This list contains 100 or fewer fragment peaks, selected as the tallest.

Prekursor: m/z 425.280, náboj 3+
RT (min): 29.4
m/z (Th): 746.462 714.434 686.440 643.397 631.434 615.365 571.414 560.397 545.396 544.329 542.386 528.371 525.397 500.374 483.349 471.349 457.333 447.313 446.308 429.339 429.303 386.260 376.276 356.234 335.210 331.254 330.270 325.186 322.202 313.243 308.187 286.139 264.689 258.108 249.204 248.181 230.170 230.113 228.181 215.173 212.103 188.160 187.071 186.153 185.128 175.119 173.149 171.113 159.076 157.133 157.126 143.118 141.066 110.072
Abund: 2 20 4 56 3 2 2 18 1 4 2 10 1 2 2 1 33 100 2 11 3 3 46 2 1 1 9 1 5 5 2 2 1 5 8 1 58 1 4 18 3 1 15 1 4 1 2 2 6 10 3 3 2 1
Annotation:
- 447.31: y2
- 230.17: cleaved tag
- 643.40: b4
- 376.28: y1
- 457.33: b2
- 714.43: b5
- 560.40: y3
- 187.07: internal-AD
- 429.34: a2
- 157.13: internal-AL-CO
- 528.37: b3
- 330.27: a1
- 159.08: internal-AD-CO
- 258.11: internal-ADA
- 322.20: b4++
- 686.44: a5
- 185.13: internal-AL
- 631.43: y4
- 429.30: y2-H2O
- 143.12: internal-VA-CO
- 542.39: y3-H2O
- 746.46: y5
- 171.11: internal-VA
- 500.37: a3
- 286.14: internal-VAD
- 264.69: b3++
Putative peptide: K(tmt)VADALAK(tmt), probability 85%; else other, probability 15%
Modified residues: a TMT 6/10/11-plex tag on K1 and a TMT 6/10/11-plex tag on K8; Calculated monoisotopic mass: 1272.8171 Da; Cleavages seen: 6 of 7; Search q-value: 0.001; Neutral mass: 1272.818 Da

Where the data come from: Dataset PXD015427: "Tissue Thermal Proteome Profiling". The sample material stems from Rattus norvegicus. The proteins had been digested by trypsin. Spectra were acquired by HCD fragmentation; the instrument was Q Exactive.